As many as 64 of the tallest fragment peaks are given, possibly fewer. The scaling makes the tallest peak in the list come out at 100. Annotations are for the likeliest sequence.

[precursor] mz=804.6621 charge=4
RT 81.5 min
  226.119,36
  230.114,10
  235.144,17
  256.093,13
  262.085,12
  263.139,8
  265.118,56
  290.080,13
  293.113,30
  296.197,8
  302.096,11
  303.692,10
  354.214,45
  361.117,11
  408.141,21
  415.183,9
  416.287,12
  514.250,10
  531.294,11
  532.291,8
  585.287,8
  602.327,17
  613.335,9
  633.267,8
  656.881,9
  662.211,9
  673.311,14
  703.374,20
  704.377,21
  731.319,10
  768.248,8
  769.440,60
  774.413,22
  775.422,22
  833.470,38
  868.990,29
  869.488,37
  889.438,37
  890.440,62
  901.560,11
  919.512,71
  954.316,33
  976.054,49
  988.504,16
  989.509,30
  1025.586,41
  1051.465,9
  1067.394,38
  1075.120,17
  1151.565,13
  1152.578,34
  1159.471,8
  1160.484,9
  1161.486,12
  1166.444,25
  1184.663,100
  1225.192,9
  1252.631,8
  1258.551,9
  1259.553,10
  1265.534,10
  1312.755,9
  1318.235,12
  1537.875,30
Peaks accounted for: 416.287 y4+; 1184.663 y11+; 1312.755 y12+; 656.881 y12++; 1537.875 y14+; 769.440 y14++; 833.470 y16++; 868.990 y17++; 919.512 y18++; 613.335 y18+++; 976.054 y19++; 1025.586 y20++; 1075.120 y21++; 293.113 b2+; 408.141 b3+; 768.248 b6+; 954.316 b8+; 1067.394 b9+; 1265.534 b11+; 265.118 a2+; 226.119 internal PQ; 230.114 internal TAG; 262.085 internal DC(+71.04)-CO; 290.080 internal DC(+71.04); 302.096 internal DAD; 354.214 internal PQK; 361.117 internal DC(+71.04)A; 415.183 internal DADL; 869.488 y17++ isotope
Top hit: YEDC(+71.04)ADADLVVITAGAPQKPGETRLDLVGK
Confidence: likely, 70%
Also possible: other [long shot, 30%]
Observed mass: 3214.619 Da

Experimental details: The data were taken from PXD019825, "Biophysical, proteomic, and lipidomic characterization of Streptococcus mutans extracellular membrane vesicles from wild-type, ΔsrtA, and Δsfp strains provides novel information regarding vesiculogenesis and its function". Taxonomy: Streptococcus mutans serotype C. Sample conditions: material: cytoplasmic membrane; medium: Terleckyj defined medium; genotype: wild type. Cleaved with trypsin. MS used: Q Exactive HF.